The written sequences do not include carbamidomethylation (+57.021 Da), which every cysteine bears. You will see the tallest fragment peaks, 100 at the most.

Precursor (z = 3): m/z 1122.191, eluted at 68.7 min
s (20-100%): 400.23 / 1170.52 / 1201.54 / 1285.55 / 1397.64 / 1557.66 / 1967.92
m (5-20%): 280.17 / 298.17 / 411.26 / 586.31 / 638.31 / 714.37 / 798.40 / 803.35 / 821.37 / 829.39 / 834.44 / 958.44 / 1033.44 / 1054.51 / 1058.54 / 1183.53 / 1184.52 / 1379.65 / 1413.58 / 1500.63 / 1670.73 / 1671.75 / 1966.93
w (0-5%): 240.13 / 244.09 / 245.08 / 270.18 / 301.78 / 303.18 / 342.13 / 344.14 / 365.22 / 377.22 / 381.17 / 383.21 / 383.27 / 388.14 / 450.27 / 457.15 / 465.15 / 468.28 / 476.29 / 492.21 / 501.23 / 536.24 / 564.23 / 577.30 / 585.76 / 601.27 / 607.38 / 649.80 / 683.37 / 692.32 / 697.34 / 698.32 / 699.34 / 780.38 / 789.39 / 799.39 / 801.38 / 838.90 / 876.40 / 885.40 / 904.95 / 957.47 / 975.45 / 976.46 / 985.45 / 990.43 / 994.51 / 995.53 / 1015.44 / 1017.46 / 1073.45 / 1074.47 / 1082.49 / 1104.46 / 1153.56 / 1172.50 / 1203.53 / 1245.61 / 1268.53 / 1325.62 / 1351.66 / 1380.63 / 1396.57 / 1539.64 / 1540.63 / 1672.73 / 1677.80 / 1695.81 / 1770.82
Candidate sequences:
1. EDVGYKEPDPAPVPTVLGSQDPDEDQWPGAR (prob. 99%)
Modifications: none | Bond coverage: 22 of 30 | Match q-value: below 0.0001 | Source protein: Uncharacterized protein (SMACR_03236, A0A8S9A1E8) | Precursor neutral mass: 3363.551 Da | Stretches of unproven order: E1-D2, G4-Y5, P8-D9, P10-A11, P14-T15, S19-Q20, G29-R31
What each peak is: 303.18 y3, 400.23 y4, 586.31 y5, 714.37 y6, 829.39 y7, 958.44 y8, 1073.45 y9, 1170.52 y10, 585.76 y10++, 1285.55 y11, 1500.63 y13, 1557.66 y14, 1670.73 y15, 885.40 y16++, 1967.92 y18, 245.08 b2, 344.14 b3, 564.23 b5, 692.32 b6, 821.37 b7, 1033.44 b9, 1201.54 b11, 601.27 b11++, 649.80 b12++, 1397.64 b13, 383.21 y4-NH3, 697.34 y6-NH3, 1268.53 y11-NH3, 1396.57 y12-NH3, 1539.64 y14-H2O, 1540.63 y14-NH3, 876.40 y16-H2O++, 975.45 y18-H2O++, 803.35 b7-H2O, 1015.44 b9-H2O, 1183.53 b11-H2O, 1184.52 b11-NH3, 1379.65 b13-H2O, 1380.63 b13-NH3, 789.39 b15-H2O++, 1677.80 b16-NH3, 838.90 b16-H2O++, 244.09 int(QD), 270.18 int(VLG), 280.17 int(VPT-H2O), 298.17 int(VPT), 342.13 int(EPD), 365.22 int(PAPV), 381.17 int(PDPA), 388.14 int(GSQD), 411.26 int(PTVL), 457.15 int(DPDE), 468.28 int(PTVLG), 577.30 int(PDPAPV), 607.38 int(PVPTVL)

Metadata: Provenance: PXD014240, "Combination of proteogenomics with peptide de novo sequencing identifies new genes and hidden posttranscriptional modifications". This one is from Sordaria macrospora. Recorded for this sample: strain: R19027 (wild type); genotype: wild type; genome: PRJNA391581; material: mycelium; time: 7 days; medium: BMM liquid medium; method: trypsin digestion, pH 8. Proteolysis was carried out with trypsin.